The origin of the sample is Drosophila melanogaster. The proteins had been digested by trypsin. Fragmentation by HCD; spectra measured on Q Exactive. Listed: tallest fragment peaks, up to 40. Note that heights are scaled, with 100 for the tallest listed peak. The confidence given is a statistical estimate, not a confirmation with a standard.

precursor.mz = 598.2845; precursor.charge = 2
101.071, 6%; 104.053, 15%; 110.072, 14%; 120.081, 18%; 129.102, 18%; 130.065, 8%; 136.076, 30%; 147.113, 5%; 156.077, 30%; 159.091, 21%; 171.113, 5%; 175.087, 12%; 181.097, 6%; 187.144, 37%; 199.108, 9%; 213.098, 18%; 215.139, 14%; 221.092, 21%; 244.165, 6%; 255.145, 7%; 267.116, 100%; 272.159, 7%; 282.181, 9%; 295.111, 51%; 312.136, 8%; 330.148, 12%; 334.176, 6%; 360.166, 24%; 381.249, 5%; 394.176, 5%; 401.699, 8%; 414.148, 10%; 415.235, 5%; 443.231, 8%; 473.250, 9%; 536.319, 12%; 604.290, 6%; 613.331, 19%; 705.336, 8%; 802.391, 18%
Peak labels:
156.077 y1
213.098 y2
360.166 y3
473.250 y4
604.290 y5
705.336 y6
802.391 y7
401.699 y7^2
295.111 b2
394.176 b3
267.116 a2
171.113 internal PT-28
181.097 internal PT-18
199.108 internal PT
312.136 internal PTM-18
330.148 internal PTM
443.231 internal PTMI
104.053 imm M
110.072 imm H
120.081 imm F
136.076 imm Y
Proposed peptide: MYVPTMIFGH [very strong, 99%]
Mods: none; Theoretical neutral mass: 1194.5566 Da; Error: -1.8 ppm; Species: Drosophila melanogaster; Neutral mass: 1194.554 Da